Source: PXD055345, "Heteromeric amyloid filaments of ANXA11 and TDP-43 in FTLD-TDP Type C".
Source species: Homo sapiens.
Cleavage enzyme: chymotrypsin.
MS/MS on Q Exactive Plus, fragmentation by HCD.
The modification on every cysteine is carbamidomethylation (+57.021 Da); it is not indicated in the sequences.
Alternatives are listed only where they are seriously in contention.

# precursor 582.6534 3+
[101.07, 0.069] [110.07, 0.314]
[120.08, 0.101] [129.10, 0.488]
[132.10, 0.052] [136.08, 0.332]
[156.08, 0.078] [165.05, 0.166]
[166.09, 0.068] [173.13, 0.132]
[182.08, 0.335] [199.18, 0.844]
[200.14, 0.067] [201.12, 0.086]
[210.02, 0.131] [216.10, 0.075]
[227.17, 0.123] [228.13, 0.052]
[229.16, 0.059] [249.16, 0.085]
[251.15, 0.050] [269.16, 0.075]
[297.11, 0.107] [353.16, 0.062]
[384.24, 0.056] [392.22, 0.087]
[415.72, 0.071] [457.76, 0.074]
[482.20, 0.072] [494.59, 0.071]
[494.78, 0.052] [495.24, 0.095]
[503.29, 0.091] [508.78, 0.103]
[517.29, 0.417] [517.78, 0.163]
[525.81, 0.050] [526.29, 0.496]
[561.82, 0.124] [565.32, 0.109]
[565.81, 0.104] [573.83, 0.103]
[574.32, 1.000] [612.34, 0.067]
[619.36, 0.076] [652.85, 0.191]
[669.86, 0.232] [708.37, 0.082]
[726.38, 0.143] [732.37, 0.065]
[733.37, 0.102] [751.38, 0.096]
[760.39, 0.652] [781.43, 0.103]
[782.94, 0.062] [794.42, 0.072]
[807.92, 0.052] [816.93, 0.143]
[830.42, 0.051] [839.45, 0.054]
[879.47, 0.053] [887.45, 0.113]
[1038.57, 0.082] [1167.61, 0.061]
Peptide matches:
1. LISQHEAKIKSLTDY 0.99
Formula: C78H128N20O25 | Calculated mass: 1744.9359 Da | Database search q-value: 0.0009 | Order taken from the database: S3-Q4, A7-K8, I9-T13
Peak labels: 199.18 a(2); 760.39 y(13) 2+; 182.08 y(1); 136.08 Y immonium; 110.07 H immonium; 652.85 y(11) 2+; 816.93 y(14) 2+; 227.17 b(2); 297.11 y(2); 751.38 y(13)-H2O 2+; 708.37 b(6); 1038.57 y(9); 482.20 int(SQHE); 101.07 Q immonium; 782.94 b(14) 2+; 353.16 int(SQH); 1167.61 y(10); 839.45 y(7); 807.92 y(14)-H2O 2+